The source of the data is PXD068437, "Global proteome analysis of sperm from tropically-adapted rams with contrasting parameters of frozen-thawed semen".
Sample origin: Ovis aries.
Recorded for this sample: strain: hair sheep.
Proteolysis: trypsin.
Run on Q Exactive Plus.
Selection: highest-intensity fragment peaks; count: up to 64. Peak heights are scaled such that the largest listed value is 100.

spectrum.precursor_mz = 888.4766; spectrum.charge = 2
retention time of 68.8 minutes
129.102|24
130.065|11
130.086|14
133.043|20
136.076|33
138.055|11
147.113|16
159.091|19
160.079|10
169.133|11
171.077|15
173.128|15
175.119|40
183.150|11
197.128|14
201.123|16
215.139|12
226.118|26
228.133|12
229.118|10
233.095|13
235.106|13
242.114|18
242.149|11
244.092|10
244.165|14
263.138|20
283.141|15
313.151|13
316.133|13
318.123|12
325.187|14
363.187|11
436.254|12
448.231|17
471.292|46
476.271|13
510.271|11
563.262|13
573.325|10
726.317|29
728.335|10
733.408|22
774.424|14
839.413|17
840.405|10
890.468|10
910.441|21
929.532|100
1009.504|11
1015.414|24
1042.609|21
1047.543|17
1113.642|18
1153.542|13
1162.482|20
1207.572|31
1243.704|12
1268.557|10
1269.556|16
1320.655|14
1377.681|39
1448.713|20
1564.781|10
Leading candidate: MTTSLEALPVGTVLTDK, probability 99%
Error: -0.0 ppm
Peaks accounted for:
147.113  y1
363.187  y3
476.271  y4
733.408  y7
929.532  y9
1042.609  y10
1113.642  y11
233.095  b2
129.102  y1-18
130.086  y1-17
316.133  b3-18